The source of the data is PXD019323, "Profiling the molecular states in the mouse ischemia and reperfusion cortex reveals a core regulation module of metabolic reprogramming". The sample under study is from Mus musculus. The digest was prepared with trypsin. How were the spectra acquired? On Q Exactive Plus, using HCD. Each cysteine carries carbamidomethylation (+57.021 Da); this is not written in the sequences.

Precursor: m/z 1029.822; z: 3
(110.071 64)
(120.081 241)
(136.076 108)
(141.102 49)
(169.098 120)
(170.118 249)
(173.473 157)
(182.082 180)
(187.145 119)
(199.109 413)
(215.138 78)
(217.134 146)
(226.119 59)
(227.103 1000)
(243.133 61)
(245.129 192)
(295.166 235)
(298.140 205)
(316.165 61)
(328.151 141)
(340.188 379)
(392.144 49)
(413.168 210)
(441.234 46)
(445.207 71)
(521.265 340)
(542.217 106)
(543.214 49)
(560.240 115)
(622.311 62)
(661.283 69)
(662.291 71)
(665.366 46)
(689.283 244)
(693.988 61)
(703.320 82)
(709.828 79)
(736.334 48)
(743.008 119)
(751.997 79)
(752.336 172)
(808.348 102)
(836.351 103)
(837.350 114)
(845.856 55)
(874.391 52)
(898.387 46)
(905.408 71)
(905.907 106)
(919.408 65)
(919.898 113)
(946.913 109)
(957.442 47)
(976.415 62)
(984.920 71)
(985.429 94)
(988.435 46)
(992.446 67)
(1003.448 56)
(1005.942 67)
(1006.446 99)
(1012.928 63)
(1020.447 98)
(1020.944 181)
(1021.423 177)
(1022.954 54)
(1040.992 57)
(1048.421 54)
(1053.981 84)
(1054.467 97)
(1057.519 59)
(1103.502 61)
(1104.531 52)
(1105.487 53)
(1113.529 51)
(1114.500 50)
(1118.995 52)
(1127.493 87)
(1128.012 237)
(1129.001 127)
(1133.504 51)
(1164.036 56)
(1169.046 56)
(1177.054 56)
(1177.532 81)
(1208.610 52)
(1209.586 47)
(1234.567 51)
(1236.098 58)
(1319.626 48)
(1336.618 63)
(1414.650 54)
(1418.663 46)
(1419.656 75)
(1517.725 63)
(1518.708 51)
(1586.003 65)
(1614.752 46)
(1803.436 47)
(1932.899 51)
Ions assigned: 182.082 (y1); 295.166 (y2); 521.265 (y4); 622.311 (y5); 245.129 (b2); 316.165 (b3); 445.207 (b4); 560.240 (b5); 689.283 (b6); 836.351 (b7); 1048.421 (b9); 919.408 (b16++); 984.920 (b17++); 1020.447 (b18++); 1127.493 (b19++); 1177.054 (b20++); 542.217 (b5-H2O); 976.415 (b17-NH3++); 1118.995 (b19-NH3++); 217.134 (a2); 661.283 (a6); 298.140 (internal PAE); 328.151 (internal TPE); 340.188 (internal PEL); 392.144 (internal DEF); 413.168 (internal PAED); 441.234 (internal LTPE); 110.071 (imm(H)); 120.081 (imm(F)); 136.076 (imm(Y)); 985.429 (b17++ 13C); 1020.944 (b18++ 13C)
Possible peptides:
* FPAEDEFPDLSSHNNHMAK[+86.0368]VLTPELY (90%)
Molecular formula: C139H203N33O45S
Theoretical neutral mass: 3086.4332 Da
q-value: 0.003
Protein: Creatine kinase B-type (Ckb, Q04447)
Residues: 14-39
Organism: Mus musculus
Precursor neutral mass: 3086.444 Da
Peptide ends: one end was not made by the enzyme
Residues whose order the peaks leave open: F1-P2, P8-D9, L10-H16, P23-E24